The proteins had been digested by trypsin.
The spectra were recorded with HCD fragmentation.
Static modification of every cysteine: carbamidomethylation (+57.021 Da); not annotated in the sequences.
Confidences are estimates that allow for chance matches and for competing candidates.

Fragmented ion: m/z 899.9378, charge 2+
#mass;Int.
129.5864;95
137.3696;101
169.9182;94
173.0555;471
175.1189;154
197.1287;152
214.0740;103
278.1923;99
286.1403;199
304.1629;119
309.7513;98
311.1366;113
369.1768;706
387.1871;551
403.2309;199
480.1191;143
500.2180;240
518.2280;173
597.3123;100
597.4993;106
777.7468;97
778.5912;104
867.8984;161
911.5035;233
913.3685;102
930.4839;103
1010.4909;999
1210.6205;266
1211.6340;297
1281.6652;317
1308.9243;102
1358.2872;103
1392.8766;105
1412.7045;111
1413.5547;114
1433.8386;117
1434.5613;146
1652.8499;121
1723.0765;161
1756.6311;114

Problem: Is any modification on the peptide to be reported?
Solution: Yes; carbamylation on the N-terminus.

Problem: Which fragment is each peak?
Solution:
y1: 175.1189
y2: 304.1629
y3: 403.2309
y8: 1010.4909
y10: 1210.6205
y11: 1281.6652
y12: 1412.7045
b1: 173.0555
b2: 286.1403
b3: 387.1871
b4: 518.2280
b3-H2O: 369.1768
b4-H2O: 500.2180
y10 13C: 1211.6340

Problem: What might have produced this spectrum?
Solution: [+43.0058]-ELTMASLPFTFDVER
Estimated probability: 99%

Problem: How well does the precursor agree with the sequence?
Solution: The theoretical value, m/z 899.9376, yields a relative error of +0.2 ppm.

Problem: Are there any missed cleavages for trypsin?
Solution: There are none.